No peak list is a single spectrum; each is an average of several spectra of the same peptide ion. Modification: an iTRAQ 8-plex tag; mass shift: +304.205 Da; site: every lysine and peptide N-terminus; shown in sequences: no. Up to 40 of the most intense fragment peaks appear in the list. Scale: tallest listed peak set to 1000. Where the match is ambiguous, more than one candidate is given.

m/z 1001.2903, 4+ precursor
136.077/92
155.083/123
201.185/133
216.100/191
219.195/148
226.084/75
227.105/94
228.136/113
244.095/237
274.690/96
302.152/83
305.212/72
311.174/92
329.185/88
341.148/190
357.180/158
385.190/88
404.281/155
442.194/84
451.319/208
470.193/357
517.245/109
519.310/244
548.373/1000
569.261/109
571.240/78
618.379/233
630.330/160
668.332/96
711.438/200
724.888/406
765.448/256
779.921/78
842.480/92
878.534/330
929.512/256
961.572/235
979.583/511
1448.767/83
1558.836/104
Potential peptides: {"VDVFLTPENEVVINEINTLPGFTNISMYPK": 0.90}
Modified residues: only the fixed ones | Elemental formula: C169[13C]14H289N41[15N]2O54S | From protein: D-alanine--D-alanine ligase A (ddlA, P0A6J8) | Position in protein: 301-330 | Order not shown by the fragments: P7-E10, V11-L19, P20-I25
Fragment assignments:
136.077/92 (imm Y)
155.083/123 (internal-PG)
201.185/133 (unknown)
216.100/191 (internal-NT)
219.195/148 (unknown)
226.084/75 (internal-EN-H2O)
227.105/94 (internal-PE)
228.136/113 (internal-IN)
244.095/237 (internal-EN)
274.690/96 (y2++)
302.152/83 (internal-PGF)
305.212/72 (tag ion)
311.174/92 (internal-INT-H2O)
329.185/88 (internal-INT)
341.148/190 (internal-PEN)
357.180/158 (internal-INE)
385.190/88 (unknown)
404.281/155 (b1)
442.194/84 (internal-TPEN)
451.319/208 (y1)
470.193/357 (internal-PENE)
517.245/109 (internal-PGFTN)
519.310/244 (b2)
548.373/1000 (y2)
569.261/109 (internal-PENEV)
571.240/78 (unknown)
618.379/233 (b3)
630.330/160 (internal-PGFTNI)
668.332/96 (internal-PENEVV)
711.438/200 (y3)
724.888/406 (unknown)
765.448/256 (b4)
779.921/78 (y11++)
842.480/92 (y4)
878.534/330 (b5)
929.512/256 (y5)
961.572/235 (b6-H2O)
979.583/511 (b6)
1448.767/83 (b10)
1558.836/104 (y11)

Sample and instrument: The analysed material came from Escherichia coli. Fragmented using HCD.